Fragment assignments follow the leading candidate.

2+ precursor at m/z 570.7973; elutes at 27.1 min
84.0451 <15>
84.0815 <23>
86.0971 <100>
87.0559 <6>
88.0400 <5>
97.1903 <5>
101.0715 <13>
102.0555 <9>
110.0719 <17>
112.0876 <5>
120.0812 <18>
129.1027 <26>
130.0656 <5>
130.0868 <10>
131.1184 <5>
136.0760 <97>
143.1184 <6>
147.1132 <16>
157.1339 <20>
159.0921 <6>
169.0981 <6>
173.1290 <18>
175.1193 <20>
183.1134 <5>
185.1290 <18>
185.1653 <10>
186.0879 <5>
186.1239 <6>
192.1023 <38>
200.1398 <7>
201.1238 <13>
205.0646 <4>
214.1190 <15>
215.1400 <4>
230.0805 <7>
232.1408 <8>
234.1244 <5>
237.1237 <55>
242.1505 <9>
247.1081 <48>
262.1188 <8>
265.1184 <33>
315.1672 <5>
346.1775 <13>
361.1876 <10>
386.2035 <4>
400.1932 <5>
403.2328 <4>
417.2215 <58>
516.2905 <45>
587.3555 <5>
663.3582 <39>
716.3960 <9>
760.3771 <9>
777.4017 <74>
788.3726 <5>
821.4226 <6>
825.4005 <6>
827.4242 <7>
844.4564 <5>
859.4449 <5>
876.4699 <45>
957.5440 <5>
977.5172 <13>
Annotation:
84.0451	Q-NH3 immonium
87.0559	N immonium
101.0715	Q immonium
112.0876	R-NH3 immonium
120.0812	F immonium
136.0760	Y immonium
173.1290	int(TV-CO)
175.1193	y1
183.1134	int(TV-H2O)
186.0879	int(GQ)
186.1239	int(VN-CO)
201.1238	int(TV)
214.1190	int(VN)
232.1408	y2
234.1244	int(NF-CO)
237.1237	a2
247.1081	b2-H2O
262.1188	int(NF)
265.1184	b2
315.1672	int(TVN)
346.1775	b3-H2O
361.1876	int(VNF)
400.1932	y4-NH3
417.2215	y4
516.2905	y5
663.3582	y6
760.3771	y7-NH3
777.4017	y7
859.4449	y8-NH3
876.4699	y8
977.5172	y9
Peptide call: YTVNFVGQGR
Certainty: very strong, 99%
Modifications: none
Chemical formula: C51H77N15O15
Calculated monoisotopic mass: 1139.5724 Da
Share of listed intensity explained: 63%
Residues whose order the peaks leave open: G7-Q8

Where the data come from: Proteins were digested with trypsin. What were the spectra measured on? Q Exactive HF.